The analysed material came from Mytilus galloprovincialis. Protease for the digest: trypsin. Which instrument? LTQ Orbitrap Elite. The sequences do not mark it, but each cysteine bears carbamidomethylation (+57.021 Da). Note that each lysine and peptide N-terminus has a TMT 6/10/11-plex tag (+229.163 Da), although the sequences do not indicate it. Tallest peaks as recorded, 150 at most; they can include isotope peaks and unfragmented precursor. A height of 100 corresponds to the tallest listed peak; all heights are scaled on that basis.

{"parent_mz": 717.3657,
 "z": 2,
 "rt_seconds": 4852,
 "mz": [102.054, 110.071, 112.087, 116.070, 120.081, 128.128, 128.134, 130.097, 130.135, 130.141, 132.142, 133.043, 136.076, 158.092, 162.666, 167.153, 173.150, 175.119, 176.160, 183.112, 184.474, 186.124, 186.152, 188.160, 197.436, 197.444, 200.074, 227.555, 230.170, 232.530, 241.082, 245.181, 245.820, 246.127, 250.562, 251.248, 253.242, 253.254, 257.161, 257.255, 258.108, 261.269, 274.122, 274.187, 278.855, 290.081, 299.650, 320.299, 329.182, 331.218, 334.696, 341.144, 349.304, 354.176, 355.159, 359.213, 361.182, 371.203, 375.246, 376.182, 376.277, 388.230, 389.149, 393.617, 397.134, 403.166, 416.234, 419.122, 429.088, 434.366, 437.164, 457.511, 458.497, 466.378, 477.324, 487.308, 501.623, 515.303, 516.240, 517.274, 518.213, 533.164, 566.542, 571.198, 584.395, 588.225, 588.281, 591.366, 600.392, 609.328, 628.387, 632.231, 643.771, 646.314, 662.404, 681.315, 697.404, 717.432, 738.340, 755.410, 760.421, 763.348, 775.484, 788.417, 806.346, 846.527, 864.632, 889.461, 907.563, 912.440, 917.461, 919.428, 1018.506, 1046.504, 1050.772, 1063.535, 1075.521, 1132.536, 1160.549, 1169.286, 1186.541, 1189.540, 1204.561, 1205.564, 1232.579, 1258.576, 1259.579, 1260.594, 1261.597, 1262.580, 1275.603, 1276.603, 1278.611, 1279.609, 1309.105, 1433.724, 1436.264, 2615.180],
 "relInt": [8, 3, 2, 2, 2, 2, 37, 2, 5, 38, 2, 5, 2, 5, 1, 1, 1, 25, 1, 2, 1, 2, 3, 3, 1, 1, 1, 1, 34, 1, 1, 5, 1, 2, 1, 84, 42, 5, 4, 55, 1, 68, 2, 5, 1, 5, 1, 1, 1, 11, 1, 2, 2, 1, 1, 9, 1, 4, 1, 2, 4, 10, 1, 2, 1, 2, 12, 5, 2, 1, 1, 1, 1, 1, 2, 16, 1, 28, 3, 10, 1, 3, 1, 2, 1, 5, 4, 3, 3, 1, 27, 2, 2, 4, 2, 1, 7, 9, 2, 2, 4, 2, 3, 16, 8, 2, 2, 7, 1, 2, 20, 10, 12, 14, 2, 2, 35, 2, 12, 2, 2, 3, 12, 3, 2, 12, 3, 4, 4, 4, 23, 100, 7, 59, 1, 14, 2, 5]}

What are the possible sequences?
* EGVLCEENVR	near certain

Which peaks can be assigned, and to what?
130.141 = reporter ion; 128.134 = reporter ion; 1075.521 = y9; 230.170 = tag ion; 515.303 = b3; 628.387 = b4; 175.119 = y1; 917.461 = b6; 788.417 = b5; 487.308 = a3; 1046.504 = b7; 1433.724 = precursor; 416.234 = b2; 1160.549 = b8; 1018.506 = y8; 331.218 = a1; 919.428 = y7; 517.274 = y4; 388.230 = y3; 359.213 = b1; 806.346 = y6; 102.054 = imm(E); 889.461 = a6; 130.135 = reporter ion; 133.043 = imm(C(cam)); 274.187 = y2; 419.122 = int. CEE; 158.092 = y1-NH3; 760.421 = a5; 371.203 = y3-NH3; 257.161 = y2-NH3; 646.314 = y5; 600.392 = a4; 533.164 = int. CEEN; 128.128 = reporter ion; 403.166 = int. LCE; 112.087 = imm(R-NH3)

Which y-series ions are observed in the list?
y1, y2, y3, y4, y5, y6, y7, y8 and y9.